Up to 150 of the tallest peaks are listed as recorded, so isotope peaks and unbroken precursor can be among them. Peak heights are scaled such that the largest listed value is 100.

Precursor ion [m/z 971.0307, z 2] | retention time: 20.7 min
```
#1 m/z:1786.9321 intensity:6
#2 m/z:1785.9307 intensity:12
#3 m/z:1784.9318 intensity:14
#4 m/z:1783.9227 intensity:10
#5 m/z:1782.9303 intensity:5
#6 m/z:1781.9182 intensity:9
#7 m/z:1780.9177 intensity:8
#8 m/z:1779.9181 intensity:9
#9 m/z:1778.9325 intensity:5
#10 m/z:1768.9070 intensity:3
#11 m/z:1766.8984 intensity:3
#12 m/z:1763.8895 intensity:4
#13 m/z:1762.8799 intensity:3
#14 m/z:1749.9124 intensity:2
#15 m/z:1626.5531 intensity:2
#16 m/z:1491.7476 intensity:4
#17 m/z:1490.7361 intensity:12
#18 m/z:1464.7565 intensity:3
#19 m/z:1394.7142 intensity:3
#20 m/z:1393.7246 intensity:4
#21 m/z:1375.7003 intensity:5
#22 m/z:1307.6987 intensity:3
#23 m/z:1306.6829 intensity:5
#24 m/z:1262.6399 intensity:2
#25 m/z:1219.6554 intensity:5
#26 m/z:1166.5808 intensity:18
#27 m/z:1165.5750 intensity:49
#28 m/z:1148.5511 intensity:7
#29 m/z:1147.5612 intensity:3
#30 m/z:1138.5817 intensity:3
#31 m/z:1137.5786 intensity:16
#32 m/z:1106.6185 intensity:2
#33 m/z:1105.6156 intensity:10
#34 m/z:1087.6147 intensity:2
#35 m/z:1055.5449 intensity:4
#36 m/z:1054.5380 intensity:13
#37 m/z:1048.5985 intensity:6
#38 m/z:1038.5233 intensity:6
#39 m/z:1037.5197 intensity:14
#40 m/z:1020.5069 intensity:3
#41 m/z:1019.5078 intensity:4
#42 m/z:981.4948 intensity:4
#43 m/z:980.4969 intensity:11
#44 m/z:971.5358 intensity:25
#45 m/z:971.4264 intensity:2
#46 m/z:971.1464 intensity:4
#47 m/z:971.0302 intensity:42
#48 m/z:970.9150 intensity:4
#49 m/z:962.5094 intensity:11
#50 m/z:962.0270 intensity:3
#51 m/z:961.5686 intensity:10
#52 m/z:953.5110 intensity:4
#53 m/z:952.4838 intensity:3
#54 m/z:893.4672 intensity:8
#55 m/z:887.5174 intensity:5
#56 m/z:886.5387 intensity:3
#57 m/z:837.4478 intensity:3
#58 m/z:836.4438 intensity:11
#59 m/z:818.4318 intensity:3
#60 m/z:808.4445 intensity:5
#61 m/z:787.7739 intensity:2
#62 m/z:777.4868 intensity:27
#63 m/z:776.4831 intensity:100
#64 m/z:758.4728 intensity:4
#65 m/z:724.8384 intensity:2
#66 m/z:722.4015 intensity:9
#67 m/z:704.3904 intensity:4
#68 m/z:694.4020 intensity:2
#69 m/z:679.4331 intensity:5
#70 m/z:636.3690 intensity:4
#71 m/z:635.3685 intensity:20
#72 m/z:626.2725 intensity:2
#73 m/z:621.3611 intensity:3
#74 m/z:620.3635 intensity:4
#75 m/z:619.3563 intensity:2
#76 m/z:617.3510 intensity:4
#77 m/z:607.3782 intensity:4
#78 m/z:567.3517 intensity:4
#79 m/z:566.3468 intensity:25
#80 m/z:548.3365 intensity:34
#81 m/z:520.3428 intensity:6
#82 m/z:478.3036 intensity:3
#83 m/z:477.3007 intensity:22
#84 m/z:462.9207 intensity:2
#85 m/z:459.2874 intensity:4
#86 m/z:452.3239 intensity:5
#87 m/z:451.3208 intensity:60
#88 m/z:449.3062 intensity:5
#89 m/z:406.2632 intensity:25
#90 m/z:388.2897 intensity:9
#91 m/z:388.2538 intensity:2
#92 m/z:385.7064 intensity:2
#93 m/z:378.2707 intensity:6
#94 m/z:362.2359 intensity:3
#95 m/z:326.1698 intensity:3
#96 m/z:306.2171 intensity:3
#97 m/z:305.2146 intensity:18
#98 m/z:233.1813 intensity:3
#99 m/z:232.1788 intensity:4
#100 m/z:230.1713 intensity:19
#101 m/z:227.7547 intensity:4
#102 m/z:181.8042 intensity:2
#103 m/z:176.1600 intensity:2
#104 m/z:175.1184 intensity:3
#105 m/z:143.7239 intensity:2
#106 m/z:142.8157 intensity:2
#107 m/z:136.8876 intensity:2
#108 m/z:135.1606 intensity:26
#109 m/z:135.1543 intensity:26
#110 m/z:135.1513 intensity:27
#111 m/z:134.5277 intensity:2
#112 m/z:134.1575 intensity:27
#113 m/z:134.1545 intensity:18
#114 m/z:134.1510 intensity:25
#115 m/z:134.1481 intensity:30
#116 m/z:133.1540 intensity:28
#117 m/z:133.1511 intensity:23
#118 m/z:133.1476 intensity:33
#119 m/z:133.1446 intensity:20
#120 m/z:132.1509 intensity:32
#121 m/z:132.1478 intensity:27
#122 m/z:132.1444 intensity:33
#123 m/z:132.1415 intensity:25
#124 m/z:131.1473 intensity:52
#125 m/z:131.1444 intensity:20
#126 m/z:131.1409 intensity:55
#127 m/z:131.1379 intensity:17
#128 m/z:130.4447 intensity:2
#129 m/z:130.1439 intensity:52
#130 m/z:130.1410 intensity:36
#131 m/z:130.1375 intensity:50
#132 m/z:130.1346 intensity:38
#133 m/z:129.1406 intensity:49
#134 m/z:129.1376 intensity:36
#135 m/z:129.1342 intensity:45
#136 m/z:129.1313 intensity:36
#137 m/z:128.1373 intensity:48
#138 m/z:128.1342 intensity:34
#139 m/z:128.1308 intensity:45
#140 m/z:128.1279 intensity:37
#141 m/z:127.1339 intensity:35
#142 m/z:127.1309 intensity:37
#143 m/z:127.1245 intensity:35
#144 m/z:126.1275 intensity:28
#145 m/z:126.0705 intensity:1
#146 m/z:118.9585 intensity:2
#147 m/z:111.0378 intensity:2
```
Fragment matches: tag reporter = 126.1275, tag reporter = 127.1245, tag reporter = 127.1309, tag reporter = 127.1339, tag reporter = 128.1279, tag reporter = 128.1308, tag reporter = 128.1342, tag reporter = 128.1373, tag reporter = 129.1313, tag reporter = 129.1342, tag reporter = 129.1376, tag reporter = 129.1406, tag reporter = 130.1346, tag reporter = 130.1375, tag reporter = 130.1410, tag reporter = 130.1439, tag reporter = 131.1379, tag reporter = 131.1409, tag reporter = 131.1444, tag reporter = 131.1473, tag reporter = 132.1415, tag reporter = 132.1444, tag reporter = 132.1478, tag reporter = 132.1509, tag reporter = 133.1446, tag reporter = 133.1476, tag reporter = 133.1511, tag reporter = 133.1540, tag reporter = 134.1481, tag reporter = 134.1510, tag reporter = 134.1545, tag reporter = 134.1575, tag reporter = 135.1513, tag reporter = 135.1543, tag reporter = 135.1606, cleaved tag = 305.2146, cleaved tag M+1 = 306.2171, PLD internal = 326.1698, a1 = 378.2707, b1 = 406.2632, a2 = 449.3062, y1 = 451.3208, y1 M+1 = 452.3239, b2-H2O = 459.2874, b2 = 477.3007, b2 M+1 = 478.3036, a3 = 520.3428, b3 = 548.3365, y2 = 566.3468, y2 M+1 = 567.3517, a4 = 607.3782, b4-H2O = 617.3510, b4 = 635.3685, b4 M+1 = 636.3690, y3 = 679.4331, a5 = 694.4020, b5-H2O = 704.3904, b5 = 722.4015, y4-H2O = 758.4728, y4 = 776.4831, y4 M+1 = 777.4868, a6 = 808.4445, b6-H2O = 818.4318, b6 = 836.4438, b6 M+1 = 837.4478, y5-H2O = 886.5387, y5-NH3 = 887.5174, b7 = 893.4672, y6 = 961.5686, precursor-H2O++ = 962.0270, precursor-NH3++ = 962.5094, precursor++ = 971.0302, precursor++ M+1 = 971.5358, b8 = 980.4969, b8 M+1 = 981.4948, b9-H2O = 1019.5078, b9-H2O M+1 = 1020.5069, b9 = 1037.5197, b9 M+1 = 1038.5233, y7 = 1048.5985, y8-H2O = 1087.6147, y8 = 1105.6156, y8 M+1 = 1106.6185, a10 = 1137.5786, a10 M+1 = 1138.5817, b10-H2O = 1147.5612, b10-NH3 = 1148.5511, b10 = 1165.5750, b10 M+1 = 1166.5808, y9 = 1219.6554, b11 = 1262.6399, y10 = 1306.6829, b12 = 1375.7003, y11 = 1393.7246, y12 = 1464.7565, b13 = 1490.7361, b13 M+1 = 1491.7476
Top candidate: [TMTpro]-TAASSNGSGQPLDK[TMTpro] [99%]
Modifications: a TMTpro tag on the N-terminus and a TMTpro tag on K14
Elemental formula: C69[13C]14H139N19[15N]4O29
Calculated monoisotopic mass: 1940.0460 Da
Mass error: +0.4 ppm
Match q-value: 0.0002
Protein: Interferon-stimulated 20 kDa exonuclease-like 2 (ISG20L2, Q9H9L3)
Observed mass: 1940.047 Da
Order not fixed by the main ion series: none

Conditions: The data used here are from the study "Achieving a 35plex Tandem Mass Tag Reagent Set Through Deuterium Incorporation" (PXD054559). The sample derives from Homo sapiens. Sample details: material: cells. Digestion of the proteins employed trypsin. Fragmentation | HCD.